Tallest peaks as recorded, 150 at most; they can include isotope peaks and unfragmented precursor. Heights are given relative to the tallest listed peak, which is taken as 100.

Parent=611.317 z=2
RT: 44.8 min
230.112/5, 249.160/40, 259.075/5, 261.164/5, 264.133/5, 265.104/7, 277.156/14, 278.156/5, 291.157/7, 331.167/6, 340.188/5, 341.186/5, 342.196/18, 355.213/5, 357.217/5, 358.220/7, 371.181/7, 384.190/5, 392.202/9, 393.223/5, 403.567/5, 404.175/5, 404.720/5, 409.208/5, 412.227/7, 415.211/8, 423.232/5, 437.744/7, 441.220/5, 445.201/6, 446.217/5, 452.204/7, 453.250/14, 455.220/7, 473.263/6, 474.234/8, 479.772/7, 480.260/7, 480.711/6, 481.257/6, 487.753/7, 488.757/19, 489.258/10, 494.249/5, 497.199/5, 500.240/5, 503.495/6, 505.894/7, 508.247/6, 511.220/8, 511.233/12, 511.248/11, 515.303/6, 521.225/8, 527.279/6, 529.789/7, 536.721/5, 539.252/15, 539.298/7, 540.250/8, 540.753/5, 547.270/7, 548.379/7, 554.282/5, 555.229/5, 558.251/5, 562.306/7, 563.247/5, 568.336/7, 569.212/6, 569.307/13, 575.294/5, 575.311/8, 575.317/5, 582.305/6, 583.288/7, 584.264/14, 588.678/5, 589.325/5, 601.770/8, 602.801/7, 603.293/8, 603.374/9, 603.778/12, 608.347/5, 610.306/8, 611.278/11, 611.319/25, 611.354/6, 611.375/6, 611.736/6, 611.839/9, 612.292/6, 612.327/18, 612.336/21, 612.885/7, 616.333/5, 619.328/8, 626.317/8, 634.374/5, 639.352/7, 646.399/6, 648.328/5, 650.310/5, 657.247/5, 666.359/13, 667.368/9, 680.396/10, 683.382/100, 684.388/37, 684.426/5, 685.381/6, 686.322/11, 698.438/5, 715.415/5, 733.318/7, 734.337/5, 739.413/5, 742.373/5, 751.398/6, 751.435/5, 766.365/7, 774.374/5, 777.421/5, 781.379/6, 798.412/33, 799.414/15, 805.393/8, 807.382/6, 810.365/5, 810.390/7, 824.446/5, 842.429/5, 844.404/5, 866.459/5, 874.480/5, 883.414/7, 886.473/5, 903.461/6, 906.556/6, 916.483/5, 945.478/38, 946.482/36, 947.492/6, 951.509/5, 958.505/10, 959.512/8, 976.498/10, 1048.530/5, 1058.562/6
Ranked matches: {"YLFDPNSPLR": "strong, 90%"}
Theoretical neutral mass: 1220.6190 Da; Explained intensity: 34%; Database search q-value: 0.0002
Fragment annotation: 683.38 [y6+], 249.16 [a2+], 945.48 [y8+], 684.39 [y6+ iso1], 946.48 [y8+ iso1], 798.41 [y7+], 611.32 [precursor++], 342.20 [y6++], 539.25 [b4+], 799.41 [y7+ iso1], 277.16 [b2+], 666.36 [y6-NH3+], 569.31 [y5-NH3+], 667.37 [y6-NH3+ iso1], 540.25 [b4+ iso1], 529.79 [y9++], 602.80 [precursor-NH3++], 733.32 [b6-NH3+], 781.38 [y7-NH3+], 947.49 [y8+ iso2], 1058.56 [y9+], 278.16 [b2+ iso1]

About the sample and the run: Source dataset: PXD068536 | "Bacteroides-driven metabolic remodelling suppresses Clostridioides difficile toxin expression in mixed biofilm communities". Organism: Phocaeicola dorei CL02T00C15. Recorded for this sample: strain: CL02T00C15; medium: SAB+ broth. Digested with trypsin. Instrument | timsTOF Pro.